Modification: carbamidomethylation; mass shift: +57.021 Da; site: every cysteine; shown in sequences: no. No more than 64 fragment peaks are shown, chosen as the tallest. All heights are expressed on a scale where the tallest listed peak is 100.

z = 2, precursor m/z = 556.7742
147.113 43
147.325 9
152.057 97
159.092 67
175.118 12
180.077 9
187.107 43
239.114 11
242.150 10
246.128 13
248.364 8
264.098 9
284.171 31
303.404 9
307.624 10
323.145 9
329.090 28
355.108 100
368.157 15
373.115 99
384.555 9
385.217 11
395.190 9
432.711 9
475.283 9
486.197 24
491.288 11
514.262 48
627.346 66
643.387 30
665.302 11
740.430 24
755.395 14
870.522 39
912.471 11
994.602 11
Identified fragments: 147.113 y1 +K, 284.171 y2 +H, 385.217 y3 +T, 514.262 y4 +E, 627.346 y5 +I, 740.430 y6 +L, 373.115 b3 +(-17.03)-QTC, 486.197 b4 +L, 355.108 b3-H2O, 239.114 int TH, 368.157 int ETH
Suggested sequence: (-17.03)-QTCLIETHK
Confidence: 99%
Elemental formula: C47H77N13O16S | Precursor error: +0.6 ppm | Explained intensity: 49% | Protein's organism: Caenorhabditis elegans | Residues whose order the peaks leave open: Q1-C3

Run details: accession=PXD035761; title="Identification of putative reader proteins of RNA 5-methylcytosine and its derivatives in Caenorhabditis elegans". The sample was sourced from Caenorhabditis elegans. The sample: material: whole worm lysate, RNA bait pulldown; time: gravid adult; medium: NGM plates with E. coli HB101. Proteolytic enzyme: trypsin. MS/MS acquired on Q Exactive. These are deconvoluted peaks, so an ion of higher charge, the precursor included, can appear at its 1+ m/z.